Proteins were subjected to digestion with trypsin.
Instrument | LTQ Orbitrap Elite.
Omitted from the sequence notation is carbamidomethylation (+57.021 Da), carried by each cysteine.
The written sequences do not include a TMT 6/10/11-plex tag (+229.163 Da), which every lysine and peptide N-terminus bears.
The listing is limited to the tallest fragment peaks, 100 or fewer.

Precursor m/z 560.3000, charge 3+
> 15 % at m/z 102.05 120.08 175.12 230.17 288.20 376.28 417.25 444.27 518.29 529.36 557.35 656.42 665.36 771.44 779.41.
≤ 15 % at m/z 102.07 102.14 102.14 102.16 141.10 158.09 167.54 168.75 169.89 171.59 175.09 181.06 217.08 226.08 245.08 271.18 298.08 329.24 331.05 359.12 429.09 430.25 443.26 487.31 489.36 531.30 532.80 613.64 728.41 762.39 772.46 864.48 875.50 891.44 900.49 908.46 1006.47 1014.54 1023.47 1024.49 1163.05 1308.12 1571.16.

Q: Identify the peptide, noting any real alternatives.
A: VDLVDENFTELR
Match confidence: 99%
Competing matches: none

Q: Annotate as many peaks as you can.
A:
m/z 175.12: y1
m/z 288.20: y2
m/z 417.25: y3
m/z 518.29: y4
m/z 665.36: y5
m/z 779.41: y6
m/z 1023.47: y8
m/z 329.24: b1
m/z 444.27: b2
m/z 557.35: b3
m/z 656.42: b4
m/z 771.44: b5
m/z 900.49: b6
m/z 158.09: y1-17
m/z 271.18: y2-17
m/z 762.39: y6-17
m/z 529.36: a3
m/z 217.08: internal DE-28
m/z 245.08: internal DE
m/z 359.12: internal DEN
m/z 102.05: immonium E
m/z 120.08: immonium F
m/z 230.17: cleaved tag

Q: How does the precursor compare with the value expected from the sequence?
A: We calculate m/z 560.2998, so the error is +0.3 ppm.